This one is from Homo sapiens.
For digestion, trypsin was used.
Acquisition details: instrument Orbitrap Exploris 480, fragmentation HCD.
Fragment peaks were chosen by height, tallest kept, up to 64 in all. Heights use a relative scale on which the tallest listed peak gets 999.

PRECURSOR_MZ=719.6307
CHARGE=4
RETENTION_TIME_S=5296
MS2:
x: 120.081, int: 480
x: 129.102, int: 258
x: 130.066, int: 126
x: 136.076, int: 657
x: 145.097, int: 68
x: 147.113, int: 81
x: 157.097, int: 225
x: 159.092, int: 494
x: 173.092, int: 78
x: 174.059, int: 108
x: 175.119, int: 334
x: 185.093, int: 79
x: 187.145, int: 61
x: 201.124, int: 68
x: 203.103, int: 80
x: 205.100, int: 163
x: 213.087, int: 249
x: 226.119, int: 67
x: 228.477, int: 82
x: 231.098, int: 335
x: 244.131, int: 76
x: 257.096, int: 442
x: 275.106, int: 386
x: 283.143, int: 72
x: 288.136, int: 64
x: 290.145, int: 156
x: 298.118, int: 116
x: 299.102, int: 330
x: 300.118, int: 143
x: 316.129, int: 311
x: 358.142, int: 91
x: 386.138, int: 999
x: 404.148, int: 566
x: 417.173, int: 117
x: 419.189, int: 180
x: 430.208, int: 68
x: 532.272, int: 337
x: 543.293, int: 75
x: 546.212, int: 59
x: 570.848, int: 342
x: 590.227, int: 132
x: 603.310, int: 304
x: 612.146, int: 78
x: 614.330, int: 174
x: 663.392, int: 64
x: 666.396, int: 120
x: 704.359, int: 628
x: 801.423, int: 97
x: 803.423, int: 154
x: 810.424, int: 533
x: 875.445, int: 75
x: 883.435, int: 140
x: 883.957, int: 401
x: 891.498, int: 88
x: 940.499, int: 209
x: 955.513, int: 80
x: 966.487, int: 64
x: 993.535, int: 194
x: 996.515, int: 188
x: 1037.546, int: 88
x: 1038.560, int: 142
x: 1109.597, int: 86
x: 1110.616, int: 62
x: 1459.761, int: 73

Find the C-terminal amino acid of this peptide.
Arginine [R].

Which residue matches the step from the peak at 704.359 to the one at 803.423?
Delta = 99.064; match: valine (V) (residue mass 99.068).

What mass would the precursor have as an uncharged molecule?
The expression (m/z − 1.00728) × 4 evaluates to 2874.494 Da.

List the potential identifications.
DKWLAPDGLIFPDRATLYVTAIEDR 0.99

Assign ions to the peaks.
imm. Y	136.076
y6	704.359
y14++	810.424
imm. W	159.092
imm. F	120.081
y15++	883.957
y4	532.272
y1	175.119
y5	603.310
int(PD)	213.087
y16++	940.499
b9	996.515
y3	419.189
b5	614.330
y2	290.145
y7	803.423
b8	883.435
y14-H2O++	801.423
b10	1109.597
b17++	955.513
int(PD-CO)	185.093
int(AT)	173.092
b2	244.131
b4	543.293
y15-NH3++	875.445
b3	430.208
int(VT)	201.124
int(AT-CO)	145.097
b2-H2O	226.119
y8	966.487

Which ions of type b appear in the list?
b2, b3, b4, b5, b8, b9, b10 and b17.

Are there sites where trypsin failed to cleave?
Missed cleavages: 2; C-terminal to K2 and R14.

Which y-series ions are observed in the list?
y1, y2, y3, y4, y5, y6, y7, y8, y14, y15 and y16.

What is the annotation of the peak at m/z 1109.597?
The peak at m/z 1109.597 is b10: the first 10 residues (DKWLAPDGLI), charge 1+.